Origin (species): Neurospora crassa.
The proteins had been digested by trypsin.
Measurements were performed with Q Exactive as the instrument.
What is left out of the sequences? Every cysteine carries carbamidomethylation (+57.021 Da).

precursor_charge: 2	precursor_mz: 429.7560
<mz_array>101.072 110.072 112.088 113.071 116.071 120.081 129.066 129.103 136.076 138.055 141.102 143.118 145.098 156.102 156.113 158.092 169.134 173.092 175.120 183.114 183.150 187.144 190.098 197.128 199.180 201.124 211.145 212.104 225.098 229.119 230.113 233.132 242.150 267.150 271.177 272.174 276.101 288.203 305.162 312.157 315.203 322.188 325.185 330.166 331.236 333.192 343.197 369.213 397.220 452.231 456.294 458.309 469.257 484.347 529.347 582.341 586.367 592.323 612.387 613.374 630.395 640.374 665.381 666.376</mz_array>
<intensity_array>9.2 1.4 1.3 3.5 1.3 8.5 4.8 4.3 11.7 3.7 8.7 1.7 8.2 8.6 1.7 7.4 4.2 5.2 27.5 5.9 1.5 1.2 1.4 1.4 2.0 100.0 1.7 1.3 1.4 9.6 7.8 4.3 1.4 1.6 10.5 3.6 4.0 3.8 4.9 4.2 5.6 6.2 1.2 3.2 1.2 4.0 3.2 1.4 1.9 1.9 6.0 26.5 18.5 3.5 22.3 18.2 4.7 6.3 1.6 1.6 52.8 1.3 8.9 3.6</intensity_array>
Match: DITAGILR
Confidence in the match: 99%
Modified residues: none
Molecular formula: C37H67N11O12
Mass error: +0.4 ppm
Matched intensity: 62%
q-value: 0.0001
Source protein: Acetolactate synthase (NCU07982, V5INN6)
Residues: 247-254
Species: Neurospora crassa
Measured neutral mass: 857.497 Da
Peak annotations: 175.120 -> y1 | 288.203 -> y2 | 458.309 -> y4 | 529.347 -> y5 | 630.395 -> y6 | 229.119 -> b2 | 330.166 -> b3 | 158.092 -> y1-NH3 | 271.177 -> y2-NH3 | 612.387 -> y6-H2O | 613.374 -> y6-NH3 | 312.157 -> b3-H2O | 201.124 -> a2 | 101.072 -> internal AG-CO | 129.066 -> internal AG | 145.098 -> internal TA-CO | 173.092 -> internal TA | 212.104 -> internal TAG-H2O | 230.113 -> internal TAG | 242.150 -> internal AGI | 343.197 -> internal ITAG | 112.088 -> R-NH3 immonium